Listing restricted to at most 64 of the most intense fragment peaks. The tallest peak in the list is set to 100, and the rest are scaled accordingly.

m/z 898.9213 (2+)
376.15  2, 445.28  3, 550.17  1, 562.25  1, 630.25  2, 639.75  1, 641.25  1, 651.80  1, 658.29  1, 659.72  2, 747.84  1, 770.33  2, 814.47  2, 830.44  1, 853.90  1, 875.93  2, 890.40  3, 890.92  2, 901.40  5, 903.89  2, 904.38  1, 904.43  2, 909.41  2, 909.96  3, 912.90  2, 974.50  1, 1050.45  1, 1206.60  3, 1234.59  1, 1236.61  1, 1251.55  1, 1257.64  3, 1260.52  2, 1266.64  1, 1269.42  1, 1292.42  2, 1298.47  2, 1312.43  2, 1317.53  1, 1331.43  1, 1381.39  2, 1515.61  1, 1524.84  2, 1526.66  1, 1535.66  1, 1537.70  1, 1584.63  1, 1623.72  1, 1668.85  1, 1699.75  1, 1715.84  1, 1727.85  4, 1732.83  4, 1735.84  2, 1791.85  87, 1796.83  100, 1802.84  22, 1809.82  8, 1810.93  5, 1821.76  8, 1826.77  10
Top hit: M(ox)IDSVM(ox)NC(cam)QQLANLK
P(correct): 90%
Mods: oxidation on M1, oxidation on M6 and carbamidomethylation on C8
Molecular formula: C72H125N21O26S3
Mass error: +0.8 ppm
Intensity explained: 33%
Backbone bonds with an ion: 5 of 14
Organism: Mus musculus
Neutral mass: 1795.828 Da
Stretches of unproven order: M1-D3, S4-V5, M6-N7, Q9-L11, A12-K15
Assignments: {"445.28": "y4", "814.47": "y7", "974.50": "y8", "376.15": "b3", "562.25": "b5", "890.40": "precursor-NH3²⁺", "1796.83": "precursor"}

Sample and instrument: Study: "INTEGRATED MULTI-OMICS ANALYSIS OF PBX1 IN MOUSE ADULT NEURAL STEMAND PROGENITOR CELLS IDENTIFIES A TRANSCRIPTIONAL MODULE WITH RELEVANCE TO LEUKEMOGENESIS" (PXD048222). The biological source of the sample is Mus musculus. Proteins were proteolysed with trypsin. Which instrument? timsTOF Pro 2. Note that fragments of known charge are reported as if singly charged.